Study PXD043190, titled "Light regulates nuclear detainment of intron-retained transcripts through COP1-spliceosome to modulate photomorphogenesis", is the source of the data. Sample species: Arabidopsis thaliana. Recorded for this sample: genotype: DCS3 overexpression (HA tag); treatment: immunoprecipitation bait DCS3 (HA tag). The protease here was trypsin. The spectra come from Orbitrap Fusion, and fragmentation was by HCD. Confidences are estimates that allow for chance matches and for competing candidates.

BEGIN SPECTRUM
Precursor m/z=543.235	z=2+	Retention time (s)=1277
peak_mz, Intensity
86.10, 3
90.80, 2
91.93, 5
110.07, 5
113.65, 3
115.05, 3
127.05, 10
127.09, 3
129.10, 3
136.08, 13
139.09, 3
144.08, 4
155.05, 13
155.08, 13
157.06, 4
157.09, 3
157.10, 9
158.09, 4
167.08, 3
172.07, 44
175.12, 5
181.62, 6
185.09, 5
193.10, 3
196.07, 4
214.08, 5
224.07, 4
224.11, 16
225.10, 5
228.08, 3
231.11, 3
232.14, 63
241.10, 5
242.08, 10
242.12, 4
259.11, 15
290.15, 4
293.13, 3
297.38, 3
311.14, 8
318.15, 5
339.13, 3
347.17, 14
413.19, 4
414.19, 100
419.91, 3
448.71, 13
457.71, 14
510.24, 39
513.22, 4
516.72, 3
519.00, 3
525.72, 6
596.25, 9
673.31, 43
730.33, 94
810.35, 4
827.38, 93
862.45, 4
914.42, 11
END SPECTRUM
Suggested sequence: GNSPGYYDGR
Estimated confidence: secure, 99%
Not ruled out: none
Modified residues: none
Elemental formula: C46H64N14O17
Monoisotopic mass: 1084.4574 Da
Bonds covered: 8 of 9
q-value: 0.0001
Taxon: Arabidopsis thaliana
Observed mass: 1084.455 Da
Termini: one end was not made by the enzyme
Explained peaks:
127.09  internal-PG-CO
136.08  imm. Y
144.08  a2
155.05  b2-NH3
155.08  internal-PG
157.10  internal-SP-CO
158.09  y1-NH3
167.08  internal-SP-H2O
172.07  b2
175.12  y1
185.09  internal-SP
224.11  internal-SPG-H2O
231.11  a3
232.14  y2
241.10  b3-H2O
242.08  b3-NH3
242.12  internal-SPG
259.11  b3
318.15  internal-PGY
339.13  b4-NH3
347.17  y3
413.19  b5
414.19  y7++
448.71  y8-H2O++
457.71  y8++
510.24  y4
596.25  internal-PGYYD
673.31  y5
730.33  y6
810.35  y7-NH3
827.38  y7
914.42  y8